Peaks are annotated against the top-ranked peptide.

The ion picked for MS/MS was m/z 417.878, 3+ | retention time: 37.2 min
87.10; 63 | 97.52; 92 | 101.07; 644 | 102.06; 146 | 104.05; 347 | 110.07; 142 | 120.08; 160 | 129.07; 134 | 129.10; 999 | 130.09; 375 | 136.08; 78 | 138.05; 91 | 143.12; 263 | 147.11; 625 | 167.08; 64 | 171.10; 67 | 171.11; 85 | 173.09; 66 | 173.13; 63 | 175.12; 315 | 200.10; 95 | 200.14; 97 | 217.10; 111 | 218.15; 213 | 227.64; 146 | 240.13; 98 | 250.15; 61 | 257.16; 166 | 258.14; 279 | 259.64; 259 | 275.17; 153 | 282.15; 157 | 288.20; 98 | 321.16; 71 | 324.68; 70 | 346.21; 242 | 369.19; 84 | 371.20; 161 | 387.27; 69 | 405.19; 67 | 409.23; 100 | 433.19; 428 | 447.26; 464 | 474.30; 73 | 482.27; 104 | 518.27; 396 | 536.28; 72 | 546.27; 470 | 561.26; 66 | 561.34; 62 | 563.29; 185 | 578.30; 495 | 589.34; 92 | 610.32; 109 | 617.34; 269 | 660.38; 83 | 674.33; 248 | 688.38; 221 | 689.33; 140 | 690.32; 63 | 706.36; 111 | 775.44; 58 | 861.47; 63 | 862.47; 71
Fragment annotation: y1 +K 147.11, y2 +Q 275.17, y3 +A 346.21, y4 +T 447.26, y5 +M 578.30, y6 +Q 706.36, b3 +M(+15.99)RE 433.19, b3(2+) 217.10, b4 +L 546.27, b5 +Q 674.33, y1-18 129.10, y1-17 130.09, y2-18 257.16, y2-17 258.14, y6-17 689.33, b3-64 369.19, b4-64 482.27, a3 405.19, a4 518.27, Q immonium 101.07, E immonium 102.06, M immonium 104.05
Peptide: M(+15.99)RELQMTAQK
Probability: 99%
Explained intensity: 59%
Measured neutral mass: 1250.612 Da

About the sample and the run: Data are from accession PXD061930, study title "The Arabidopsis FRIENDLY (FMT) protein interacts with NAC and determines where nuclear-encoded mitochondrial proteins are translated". The sample was prepared from Arabidopsis thaliana. Conditions of this sample: material: seedlings; time: 8 days growth, 6 h biotin labelling; medium: liquid medium; extract: streptavidin-purified biotinylated proteins, on-bead trypsin digest. The digest was prepared with trypsin. Note that the instrument was Q Exactive Plus.